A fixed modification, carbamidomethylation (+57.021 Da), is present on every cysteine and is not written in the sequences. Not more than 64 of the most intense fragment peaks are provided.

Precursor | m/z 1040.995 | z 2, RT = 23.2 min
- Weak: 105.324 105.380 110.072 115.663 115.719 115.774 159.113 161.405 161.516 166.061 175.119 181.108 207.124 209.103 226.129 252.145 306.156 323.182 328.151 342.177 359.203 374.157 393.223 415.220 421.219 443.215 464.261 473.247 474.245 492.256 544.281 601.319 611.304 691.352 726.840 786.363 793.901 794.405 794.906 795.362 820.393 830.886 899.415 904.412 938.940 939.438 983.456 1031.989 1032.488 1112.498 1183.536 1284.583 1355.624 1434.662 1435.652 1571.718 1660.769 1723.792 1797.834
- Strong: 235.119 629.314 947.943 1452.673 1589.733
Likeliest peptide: SVPHAHPATAEYEFANPSR 0.99
Modified residues: none | Share of listed intensity explained: 88% | Cleavages seen: 16 of 18 | Taxon: Homo sapiens | Residues the ladder does not order: S1-V2, P17-S18
Labelled peaks: immonium H at 110.072, a2 at 159.113, y1 at 175.119, HA-CO internal at 181.108, PH-CO internal at 207.124, HA internal at 209.103, PH internal at 235.119, PHA internal at 306.156, y3-NH3 at 342.177, y3 at 359.203, a4 at 393.223, b4 at 421.219, PHAH internal at 443.215, a5 at 464.261, y4 at 473.247, b5-H2O at 474.245, b5 at 492.256, y5 at 544.281, a6 at 601.319, b6-H2O at 611.304, b6 at 629.314, y6 at 691.352, y13 2+ at 726.840, y14-H2O 2+ at 786.363, y7 at 820.393, y15 2+ at 830.886, y16 2+ at 899.415, y17-H2O 2+ at 938.940, y17-NH3 2+ at 939.438, y17 2+ at 947.943, y8 at 983.456, prec-H2O 2+ at 1031.989, prec-NH3 2+ at 1032.488, y9 at 1112.498, y10 at 1183.536, y11 at 1284.583, y12 at 1355.624, y13-H2O at 1434.662, y13-NH3 at 1435.652, y13 at 1452.673, y14-H2O at 1571.718, y14 at 1589.733, y15 at 1660.769, y16 at 1797.834

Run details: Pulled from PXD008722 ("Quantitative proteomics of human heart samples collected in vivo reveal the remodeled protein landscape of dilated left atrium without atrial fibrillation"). Sample from Homo sapiens. Conditions of this sample: material: right atrium biopsy; clinical group: mitral valve regurgitation; fraction: 6. Proteins were proteolysed with trypsin. Data were collected with HCD fragmentation on Q Exactive.